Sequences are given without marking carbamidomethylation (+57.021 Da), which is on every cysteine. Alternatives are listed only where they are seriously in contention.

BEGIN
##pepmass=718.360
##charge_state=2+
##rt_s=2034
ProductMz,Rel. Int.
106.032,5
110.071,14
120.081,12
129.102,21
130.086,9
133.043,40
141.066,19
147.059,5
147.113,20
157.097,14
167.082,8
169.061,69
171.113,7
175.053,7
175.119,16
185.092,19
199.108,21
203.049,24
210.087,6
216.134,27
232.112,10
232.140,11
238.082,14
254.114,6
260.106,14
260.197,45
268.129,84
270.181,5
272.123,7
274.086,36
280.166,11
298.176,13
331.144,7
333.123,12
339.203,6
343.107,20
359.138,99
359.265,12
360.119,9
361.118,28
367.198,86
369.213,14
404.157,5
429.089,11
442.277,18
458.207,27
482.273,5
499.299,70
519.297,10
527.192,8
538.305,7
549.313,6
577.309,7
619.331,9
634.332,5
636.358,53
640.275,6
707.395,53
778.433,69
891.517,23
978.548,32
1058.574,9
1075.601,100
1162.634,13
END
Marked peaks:
- 175.119: y1+ +R
- 232.140: y2+ +G
- 442.277: y4+ +PL
- 499.299: y5+ +G
- 636.358: y6+ +H
- 707.395: y7+ +A
- 778.433: y8+ +A
- 891.517: y9+ +L
- 978.548: y10+ +S
- 1075.601: y11+ +P
- 538.305: y11++
- 1162.634: y12+ +S
- 203.049: b1+ +[Acetyl]-C
- 274.086: b2+ +A
- 361.118: b3+ +S
- 482.273: y5-NH3+
- 619.331: y6-NH3+
- 1058.574: y11-NH3+
- 343.107: b3-H2O+
- 527.192: b5-H2O+
- 640.275: b6-H2O+
- 175.053: a1+
- 333.123: a3+
- 157.097: int. SP-CO
- 167.082: int. SP-H2O
- 171.113: int. LG
- 185.092: int. SP
- 254.114: int. SPS-H2O
- 272.123: int. SPS
- 280.166: int. PSL-H2O
- 298.176: int. PSL
- 369.213: int. PSLA
- 577.309: int. PSLAAH
- 110.071: H immonium
- 133.043: C(cam) immonium
Candidate: [Acetyl]-CASPSLAAHGPLGR
Conf.: high
Alternative assignments: none in contention
Formula: C60H98N20O19S | Calculated mass: 1434.7038 Da | Explained intensity: 54% | Bond coverage: 12 of 13 | From protein: Platelet glycoprotein IX (GP9, P14770) | Location: 113-126 | Protein's organism: Homo sapiens

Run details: The biological source of the sample is Homo sapiens. The sample: clinical group: histologically normal; time: adult; material: platelets; extract: SDS-PAGE gel protein fractionation; method: gel fractionation, LTQ Orbitrap Velos; fraction: 09. Protease for the digest: trypsin. Fragmentation was carried out by HCD.